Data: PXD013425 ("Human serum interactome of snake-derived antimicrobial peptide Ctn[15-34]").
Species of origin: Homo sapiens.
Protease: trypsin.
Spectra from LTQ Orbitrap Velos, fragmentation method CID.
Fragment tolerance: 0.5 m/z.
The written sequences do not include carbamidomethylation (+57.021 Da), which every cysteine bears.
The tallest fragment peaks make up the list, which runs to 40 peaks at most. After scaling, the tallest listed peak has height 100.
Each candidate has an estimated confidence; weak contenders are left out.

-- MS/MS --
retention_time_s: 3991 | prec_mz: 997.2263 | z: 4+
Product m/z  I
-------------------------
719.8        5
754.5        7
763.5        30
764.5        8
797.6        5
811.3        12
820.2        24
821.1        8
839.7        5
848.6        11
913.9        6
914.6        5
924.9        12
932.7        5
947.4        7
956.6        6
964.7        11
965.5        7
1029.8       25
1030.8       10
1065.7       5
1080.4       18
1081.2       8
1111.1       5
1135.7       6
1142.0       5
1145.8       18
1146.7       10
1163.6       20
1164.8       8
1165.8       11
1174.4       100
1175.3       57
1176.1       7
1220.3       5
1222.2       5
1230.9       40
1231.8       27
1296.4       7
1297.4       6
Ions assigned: y17^2+ at 1029.8, y18^2+ +T at 1080.4, y19^2+ +M at 1145.8, y20^2+ +G at 1174.4, y21^2+ +I at 1230.9, y22^2+ +M at 1296.4, b9 at 965.5, b14^2+ at 763.5, b16^2+ +IG at 848.6, b17^2+ +M at 913.9, b18^2+ +T at 964.7, y6 or b15^2+ at 820.2
Leading candidate: HLIVTPSGCGEQN[+0.9840]MIGMTPTVIAVHYLDETEQWEK at M+1
Certainty: medium
Also possible: HLIVTPSGCGEQ[+0.9840]NMIGMTPTVIAVHYLDETEQWEK at M+1 [very low]
Organism: Homo sapiens | Measured neutral mass: 3984.876 Da (M+1 peak)